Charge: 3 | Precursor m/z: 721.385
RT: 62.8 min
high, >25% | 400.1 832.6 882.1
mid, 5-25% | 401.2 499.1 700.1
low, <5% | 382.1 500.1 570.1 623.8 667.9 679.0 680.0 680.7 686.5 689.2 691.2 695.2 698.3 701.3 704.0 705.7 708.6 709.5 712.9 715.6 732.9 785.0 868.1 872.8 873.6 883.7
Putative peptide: [+229.1629]-TTAQTWASSTLSQAVPQR (probable)
Formula: C90[13C]4H153N26[15N]O31; Calculated mass: 2161.1330 Da; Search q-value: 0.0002; Protein match: SURP and G-patch domain-containing protein 2 (Sugp2, Q8CH09); Species: Mus musculus; Measured neutral mass: 2161.133 Da; Order not fixed by the main ion series: T1-L11, S12-A14, P16-R18
Fragment matches: 400.1 -> y3+ | 401.2 -> y3+ iso1 | 499.1 -> y4+ | 500.1 -> y4+ iso1 | 623.8 -> b10-H2O++ | 689.2 -> b11++ | 832.6 -> b14++ | 882.1 -> b15++

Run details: The specimen is from Mus musculus. Proteins were digested with trypsin. Fragmentation type: CID. Low-resolution MS/MS; allow 0.5 m/z on fragment masses.